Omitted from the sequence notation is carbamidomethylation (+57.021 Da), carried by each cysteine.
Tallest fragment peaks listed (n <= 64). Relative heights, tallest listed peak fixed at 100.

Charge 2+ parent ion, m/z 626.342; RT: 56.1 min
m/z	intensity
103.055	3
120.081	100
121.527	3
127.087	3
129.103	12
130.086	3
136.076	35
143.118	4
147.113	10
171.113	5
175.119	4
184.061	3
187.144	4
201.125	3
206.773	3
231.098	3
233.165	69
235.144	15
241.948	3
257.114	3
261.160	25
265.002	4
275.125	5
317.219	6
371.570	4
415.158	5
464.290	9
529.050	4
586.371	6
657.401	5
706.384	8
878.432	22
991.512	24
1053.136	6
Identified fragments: {"y1+ +K": 147.113, "y3+ +GL": 317.219, "y4+ +F": 464.290, "y7+ +GNA": 706.384, "y9+ +GD": 878.432, "y10+ +L": 991.512, "b2+ +IF": 261.160, "y1-H2O+": 129.103, "y1-NH3+": 130.086, "a2+": 233.165, "internal-LG-CO": 143.118, "internal-LG": 171.113, "imm(F)": 120.081}
Proposed sequence: IFLGDGNAFGLK (confidence 0.99)
PTMs: none
Theoretical neutral mass: 1250.6659 Da
Matched intensity: 70%
Bond coverage: 6 of 11
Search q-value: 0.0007
Source protein: Radical SAM protein (TPE_1763, S5ZNR2)
Residues the ladder does not order: I1-F2, G4-D5, G6-A8, G10-L11

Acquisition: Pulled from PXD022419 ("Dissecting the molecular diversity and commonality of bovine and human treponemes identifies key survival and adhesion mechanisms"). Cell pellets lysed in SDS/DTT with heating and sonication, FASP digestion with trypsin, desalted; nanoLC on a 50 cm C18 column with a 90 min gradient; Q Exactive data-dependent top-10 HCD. Conditions of this sample: organism: Treponema pedis; material: cell pellet. The proteins underwent trypsin digestion. Instrument | Q Exactive.